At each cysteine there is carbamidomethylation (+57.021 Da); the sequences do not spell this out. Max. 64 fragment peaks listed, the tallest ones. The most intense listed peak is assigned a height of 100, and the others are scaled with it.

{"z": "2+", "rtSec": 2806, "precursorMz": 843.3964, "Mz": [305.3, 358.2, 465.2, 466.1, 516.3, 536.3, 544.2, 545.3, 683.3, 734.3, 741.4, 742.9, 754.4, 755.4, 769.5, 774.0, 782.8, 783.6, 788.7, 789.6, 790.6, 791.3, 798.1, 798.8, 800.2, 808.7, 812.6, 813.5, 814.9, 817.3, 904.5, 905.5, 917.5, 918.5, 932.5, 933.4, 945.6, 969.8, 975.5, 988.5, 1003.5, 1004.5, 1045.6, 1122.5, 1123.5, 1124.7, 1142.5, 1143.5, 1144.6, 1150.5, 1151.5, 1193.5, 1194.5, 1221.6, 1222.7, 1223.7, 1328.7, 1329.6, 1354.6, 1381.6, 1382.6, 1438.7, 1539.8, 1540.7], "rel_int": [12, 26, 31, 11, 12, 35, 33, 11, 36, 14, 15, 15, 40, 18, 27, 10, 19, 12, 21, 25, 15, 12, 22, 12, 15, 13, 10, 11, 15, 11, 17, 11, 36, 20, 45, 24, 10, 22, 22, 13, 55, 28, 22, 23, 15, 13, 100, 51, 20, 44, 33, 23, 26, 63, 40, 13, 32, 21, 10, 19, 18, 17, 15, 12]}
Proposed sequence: SNRWPGAYAFACGTK (confident, 99%)
Modifications: only the fixed ones; Formula: C75H108N22O21S; Theoretical neutral mass: 1684.7780 Da; Precursor error: +0.1 ppm; Matched intensity: 74%; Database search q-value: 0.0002; From protein: Radial spoke head component 4A (LOC107049033, A0A8V0YSE6); Species: Gallus gallus; Measured neutral mass: 1684.778 Da; Order not shown by the fragments: none
Peaks accounted for: y3 305.3, b3 358.2, y4 465.2, y4 isotope 466.1, a4 516.3, y5 536.3, b4 544.2, b4 isotope 545.3, y6 683.3, a7 741.4, y13 2+ 742.9, y7 754.4, y7 isotope 755.4, b7 769.5, y14 2+ 800.2, a8 904.5, y8 917.5, y8 isotope 918.5, b8 932.5, b8 isotope 933.4, a9 975.5, y9 988.5, b9 1003.5, b9 isotope 1004.5, y10 1045.6, a10 1122.5, y11 1142.5, y11 isotope 1143.5, b10 1150.5, b10 isotope 1151.5, b11 1221.6, b11 isotope 1222.7, y12 1328.7, y12 isotope 1329.6, b12 1381.6, b12 isotope 1382.6, b13 1438.7, b14 1539.8, b14 isotope 1540.7

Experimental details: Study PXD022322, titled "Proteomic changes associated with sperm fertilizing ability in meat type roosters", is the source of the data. This sample is of Gallus gallus origin. Sperm proteins separated by SDS-PAGE, gel slices reduced, alkylated, trypsin digested; nanoLC (C18, 90 min gradient) on LTQ Orbitrap Velos, positive DDA, CID, triplicate injections. Recorded for this sample: material: spermatozoa. Enzyme: trypsin. The mass spectrometer was LTQ Orbitrap Velos. Fragment tolerance: 0.5 m/z.